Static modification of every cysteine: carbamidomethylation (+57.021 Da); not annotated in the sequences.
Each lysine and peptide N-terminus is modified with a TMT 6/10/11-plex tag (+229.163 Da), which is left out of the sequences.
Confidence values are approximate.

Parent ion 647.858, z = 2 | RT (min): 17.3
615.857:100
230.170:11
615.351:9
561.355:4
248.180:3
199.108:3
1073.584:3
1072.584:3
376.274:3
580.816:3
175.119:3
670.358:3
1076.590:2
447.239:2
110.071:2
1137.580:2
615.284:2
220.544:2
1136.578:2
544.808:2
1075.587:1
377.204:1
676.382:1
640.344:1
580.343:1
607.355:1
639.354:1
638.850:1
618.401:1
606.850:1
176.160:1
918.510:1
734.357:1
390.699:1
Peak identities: 376.274 is y1 +K; 561.355 is y3 +AN; 676.382 is y4 +D; 918.510 is y6 +LE; 377.204 is b1 +M[Oxidation]; 734.357 is b4 +LED; 670.358 is b4-CH4SO; 615.857 is p-CH4SO++; 638.850 is p-H2O++; 230.170 is intact tag; 639.354 is p-H2O++ isotope
Sequences that fit: {"M[Oxidation]LEDANK": 0.90}
Modifications: oxidation on M1; Theoretical neutral mass: 1293.7004 Da; Matched intensity: 71%; Cleavages seen: 4 of 6; Order taken from the database: L2-E3, A5-N6

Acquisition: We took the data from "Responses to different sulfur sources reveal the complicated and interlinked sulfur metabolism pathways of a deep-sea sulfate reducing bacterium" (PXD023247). The sample derives from Oceanidesulfovibrio marinus. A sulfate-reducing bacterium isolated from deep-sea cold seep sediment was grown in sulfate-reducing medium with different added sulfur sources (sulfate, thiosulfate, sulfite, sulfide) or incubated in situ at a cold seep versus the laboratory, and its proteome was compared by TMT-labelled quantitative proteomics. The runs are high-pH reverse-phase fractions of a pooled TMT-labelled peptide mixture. The sample: run type: fraction series; strain: CS1; material: cells. Proteolytic enzyme: trypsin. Instrument used: Q Exactive Plus. Fragmentation used: HCD.